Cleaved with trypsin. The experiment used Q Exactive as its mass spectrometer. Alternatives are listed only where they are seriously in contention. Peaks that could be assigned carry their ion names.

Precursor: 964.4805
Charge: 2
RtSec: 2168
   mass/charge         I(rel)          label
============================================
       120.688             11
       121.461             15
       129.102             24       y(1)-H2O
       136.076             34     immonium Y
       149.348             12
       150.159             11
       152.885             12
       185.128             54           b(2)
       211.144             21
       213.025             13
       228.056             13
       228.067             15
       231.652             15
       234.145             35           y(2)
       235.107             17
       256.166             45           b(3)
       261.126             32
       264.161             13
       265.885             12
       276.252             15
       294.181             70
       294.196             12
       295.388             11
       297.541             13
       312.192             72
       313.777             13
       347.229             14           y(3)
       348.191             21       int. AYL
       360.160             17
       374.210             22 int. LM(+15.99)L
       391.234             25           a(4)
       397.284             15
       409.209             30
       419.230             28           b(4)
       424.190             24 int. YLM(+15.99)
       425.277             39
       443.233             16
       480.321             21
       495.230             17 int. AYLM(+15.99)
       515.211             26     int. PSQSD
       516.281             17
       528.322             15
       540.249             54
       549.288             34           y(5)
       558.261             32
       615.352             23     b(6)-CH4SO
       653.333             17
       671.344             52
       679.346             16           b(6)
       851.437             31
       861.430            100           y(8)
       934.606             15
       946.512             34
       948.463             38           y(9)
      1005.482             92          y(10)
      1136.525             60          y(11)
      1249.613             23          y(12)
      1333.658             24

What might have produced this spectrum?
LAAYLM(+15.99)LMGSPSQSDISK
Estimated confidence: 99%